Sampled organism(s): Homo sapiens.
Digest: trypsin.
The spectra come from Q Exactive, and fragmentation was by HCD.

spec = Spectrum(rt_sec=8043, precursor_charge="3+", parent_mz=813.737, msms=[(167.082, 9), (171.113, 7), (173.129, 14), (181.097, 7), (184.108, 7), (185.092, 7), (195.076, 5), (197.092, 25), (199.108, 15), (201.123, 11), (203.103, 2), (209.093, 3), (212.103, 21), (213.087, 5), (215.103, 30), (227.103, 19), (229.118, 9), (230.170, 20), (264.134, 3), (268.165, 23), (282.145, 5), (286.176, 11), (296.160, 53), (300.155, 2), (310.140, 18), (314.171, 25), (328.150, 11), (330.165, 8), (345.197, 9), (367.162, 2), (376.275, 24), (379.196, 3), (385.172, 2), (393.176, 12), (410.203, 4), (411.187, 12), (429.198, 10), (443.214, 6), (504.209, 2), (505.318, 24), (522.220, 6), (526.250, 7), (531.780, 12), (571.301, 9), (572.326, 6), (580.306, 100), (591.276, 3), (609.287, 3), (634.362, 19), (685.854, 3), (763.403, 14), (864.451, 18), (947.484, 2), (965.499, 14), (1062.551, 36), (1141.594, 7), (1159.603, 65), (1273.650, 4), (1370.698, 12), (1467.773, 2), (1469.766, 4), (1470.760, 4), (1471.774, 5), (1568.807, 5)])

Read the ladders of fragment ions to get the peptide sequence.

The precursor has m/z 813.737 and charge 3+, which gives a neutral mass of 2438.189 Da.

y ladder, read from the C-terminal end, beginning with water plus a proton (19.018):
y1 376.275: +357.257 = K(+229.16)
y2 505.318: +129.043 = E
y3 634.362: +129.044 = E
y4 763.403: +129.041 = E
y5 864.451: +101.048 = T
y6 965.499: +101.048 = T
y7 1062.551: +97.052 = P
y8 1159.603: +97.052 = P
y9 1273.650: +114.047 = N
y10 1370.698: +97.048 = P
y12 1568.807: +198.109 = a gap that fits P + T (order open)
Last y -> MH+ (whole peptide): 870.39 = an unresolved gap

b ladder as read from the N-terminus, with a proton (1.007) as the base:
b2 215.103: +214.096 = a gap that fits D + V (order open)
b3 314.171: +99.068 = V
b4 443.214: +129.043 = E

From b 443.214, y 1568.807 and the neutral mass: 428.18 = an unresolved gap

From these steps alone: <214.096>VE<428.18><198.109>PNPPTTEEEK[TMT6plex].

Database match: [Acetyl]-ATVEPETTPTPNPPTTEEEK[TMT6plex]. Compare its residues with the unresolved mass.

214.096 = [Acetyl]-AT (calculated 214.095)
428.18 = PETT (calculated 428.191)
198.109 = PT (calculated 198.100)
Whole peptide: calculated 2438.190 Da, measured 2438.189.

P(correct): 0.99
Marked peaks: 171.113 (TP-CO internal), 173.129 (TV-CO internal), 181.097 (TP-H2O internal), 184.108 (PN-CO internal), 185.092 (TT-H2O internal), 197.092 (b2-H2O), 199.108 (TP internal), 201.123 (TV internal), 203.103 (TT internal), 209.093 (EP-H2O internal), 212.103 (PN internal), 215.103 (b2), 227.103 (EP internal), 229.118 (VE internal), 230.170 (cleaved tag), 282.145 (TTP-H2O internal), 286.176 (a3), 296.160 (b3-H2O), 300.155 (TTP internal), 310.140 (PET-H2O internal), 314.171 (b3), 328.150 (PET internal), 330.165 (TVE internal), 376.275 (y1), 410.203 (PTPN internal), 429.198 (PETT internal), 443.214 (b4), 505.318 (y2), 526.250 (PETTP internal), 531.780 (y7 2+), 571.301 (y8-H2O 2+), 580.306 (y8 2+), 634.362 (y3), 685.854 (y10 2+), 763.403 (y4), 864.451 (y5), 947.484 (y6-H2O), 965.499 (y6), 1062.551 (y7), 1141.594 (y8-H2O), 1159.603 (y8), 1273.650 (y9), 1370.698 (y10), 1568.807 (y12)